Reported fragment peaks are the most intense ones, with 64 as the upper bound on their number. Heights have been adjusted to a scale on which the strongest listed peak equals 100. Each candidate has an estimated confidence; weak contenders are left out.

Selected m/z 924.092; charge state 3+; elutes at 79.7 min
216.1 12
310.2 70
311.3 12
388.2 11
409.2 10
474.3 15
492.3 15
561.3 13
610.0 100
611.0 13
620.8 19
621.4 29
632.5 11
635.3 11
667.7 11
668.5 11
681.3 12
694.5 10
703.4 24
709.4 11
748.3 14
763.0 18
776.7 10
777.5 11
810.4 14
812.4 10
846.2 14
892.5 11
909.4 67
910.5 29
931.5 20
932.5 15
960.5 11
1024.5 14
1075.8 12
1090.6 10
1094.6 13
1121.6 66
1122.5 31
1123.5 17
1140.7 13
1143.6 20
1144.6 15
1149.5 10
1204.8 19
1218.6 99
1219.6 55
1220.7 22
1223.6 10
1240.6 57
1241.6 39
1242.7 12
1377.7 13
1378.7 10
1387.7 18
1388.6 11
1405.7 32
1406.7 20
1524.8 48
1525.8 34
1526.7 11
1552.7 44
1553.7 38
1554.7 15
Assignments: 310.2 [y2 +YK]; 709.4 [y6]; 810.4 [y7 +T]; 909.4 [y8 +V]; 1024.5 [y9 +D]; 1121.6 [y10 +P]; 1218.6 [y11 +P]; 610.0 [y11²⁺]; 1075.8 [y19²⁺]; 1204.8 [y21²⁺ +EE]; 846.2 [y22³⁺ +K]; 492.3 [b4]; 621.4 [b5 +E]; 632.5 [b10²⁺]; 667.7 [b11²⁺ +A]; 1405.7 [b12 +A]; 1552.7 [b13 +F]; 931.5 [b16²⁺ +PPD]; 892.5 [y8-NH3]; 474.3 [b4-H2O]; 694.5 [b12-H2O²⁺]; 703.4 [b12²⁺ or b6-NH3]; 910.5 [y8+i]; 1122.5 [y10+i]; 1219.6 [y11+i]; 1406.7 [b12+i]; 1553.7 [b13+i]
Best match: FSKEEVDQMFAAFPPDVTGNLDYK and a sodium ion in place of a proton (+21.982 Da), position not fixed by the fragments - 90%
Source protein: Myosin regulatory light chain 2, ventricular/cardiac muscle isoform (MYL2, P10916)
Measured neutral mass: 2769.254 Da

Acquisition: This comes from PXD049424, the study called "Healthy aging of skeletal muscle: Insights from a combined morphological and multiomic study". Sample from Homo sapiens. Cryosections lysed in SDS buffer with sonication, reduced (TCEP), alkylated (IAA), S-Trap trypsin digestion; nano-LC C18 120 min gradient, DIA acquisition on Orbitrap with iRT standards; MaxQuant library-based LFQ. Sample details: material: skeletal muscle biopsy; clinical group: healthy (no neuromuscular disorder); extract: whole tissue protein lysate, tryptic digest. The sample was digested using trypsin. Spectra were acquired by HCD fragmentation; the instrument was Orbitrap Fusion Lumos. Fragment m/z values are accurate only to about 0.5.